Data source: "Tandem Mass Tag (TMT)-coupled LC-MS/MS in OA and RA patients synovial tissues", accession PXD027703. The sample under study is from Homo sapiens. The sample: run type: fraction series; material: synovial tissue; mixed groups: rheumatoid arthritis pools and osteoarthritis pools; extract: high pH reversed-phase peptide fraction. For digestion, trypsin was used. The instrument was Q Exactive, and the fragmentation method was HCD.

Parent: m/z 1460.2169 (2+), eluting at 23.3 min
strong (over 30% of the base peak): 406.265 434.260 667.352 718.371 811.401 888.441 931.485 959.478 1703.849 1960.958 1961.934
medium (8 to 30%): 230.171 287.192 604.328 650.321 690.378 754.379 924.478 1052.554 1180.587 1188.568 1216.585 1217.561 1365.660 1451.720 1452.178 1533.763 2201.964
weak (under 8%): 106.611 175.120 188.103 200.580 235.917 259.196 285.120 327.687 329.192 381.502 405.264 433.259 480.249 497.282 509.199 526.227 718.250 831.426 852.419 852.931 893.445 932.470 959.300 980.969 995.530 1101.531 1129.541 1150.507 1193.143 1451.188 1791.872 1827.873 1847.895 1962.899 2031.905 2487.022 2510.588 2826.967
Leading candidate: [TMT6plex]-GFP[Oxidation]GNP[Oxidation]GAP[Oxidation]GSP[Oxidation]GPAGQQGAIGSP[Oxidation]GPAGPR
P(correct): 70%
Next best: anything else - 30%
Neutral mass: 2918.419 Da
Peak assignments:
  175.120 y1
  329.192 y3
  497.282 y5
  667.352 y7
  754.379 y8
  811.401 y9
  924.478 y10
  995.530 y11
  1052.554 y12
  1180.587 y13
  1365.660 y15
  1533.763 y17
  1703.849 y19
  852.419 y19^2+
  1847.895 y21
  1960.958 y22
  980.969 y22^2+
  1101.531 y25^2+
  287.192 b1
  434.260 b2
  604.328 b4
  718.371 b5
  831.426 b6
  888.441 b7
  959.478 b8
  1129.541 b10
  1216.585 b11
  480.249 y5-17
  650.321 y7-17
  259.196 a1
  406.265 a2
  690.378 a5
  931.485 a8
  1451.188 precursor-18^2+
  1451.720 precursor-17^2+
  285.120 internal-P[Oxidation]GN
  526.227 internal-P[Oxidation]GNP[Oxidation]GA
  230.171 whole tag